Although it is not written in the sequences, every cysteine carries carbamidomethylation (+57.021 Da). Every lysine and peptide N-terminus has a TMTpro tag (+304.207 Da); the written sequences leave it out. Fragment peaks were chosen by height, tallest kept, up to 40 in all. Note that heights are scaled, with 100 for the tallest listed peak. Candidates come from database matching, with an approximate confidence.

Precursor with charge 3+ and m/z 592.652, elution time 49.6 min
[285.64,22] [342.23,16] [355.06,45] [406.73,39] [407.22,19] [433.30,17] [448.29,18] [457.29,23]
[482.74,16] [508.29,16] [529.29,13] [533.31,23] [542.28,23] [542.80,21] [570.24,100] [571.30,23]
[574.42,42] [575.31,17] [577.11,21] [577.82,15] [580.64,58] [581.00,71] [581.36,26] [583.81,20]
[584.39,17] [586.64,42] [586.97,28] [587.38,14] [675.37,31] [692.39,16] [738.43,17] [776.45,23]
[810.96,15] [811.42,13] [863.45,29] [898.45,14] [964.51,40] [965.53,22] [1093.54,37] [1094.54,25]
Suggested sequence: QHIETSTTGWVGR (0.99)
Modified residues: only the fixed ones
Monoisotopic mass: 1774.9287 Da
Share of listed intensity explained: 54%
Neutral mass: 1774.934 Da
Assigned peaks: 285.64 b2²⁺, 342.23 b3²⁺, 406.73 b4²⁺, 433.30 b1, 457.29 b5²⁺, 482.74 y9²⁺, 542.28 b7-H2O²⁺ or a2, 570.24 b2, 571.30 b2 M+1, 574.42 y5, 575.31 y5 M+1, 586.64 prec-H2O³⁺, 675.37 y6, 776.45 y7, 863.45 y8, 964.51 y9, 965.53 y9 M+1, 1093.54 y10, 1094.54 y10 M+1

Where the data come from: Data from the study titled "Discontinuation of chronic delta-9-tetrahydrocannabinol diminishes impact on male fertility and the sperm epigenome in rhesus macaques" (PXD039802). Origin (species): Macaca mulatta. Sample details: run type: fraction series; material: seminal fluid; mixed conditions: pre-THC, moderate THC, heavy THC and post-discontinuation samples plus pooled reference. Protein cleavage by trypsin. MS instrument: Orbitrap Fusion. Fragment masses are of low resolution, good to about 0.5 m/z.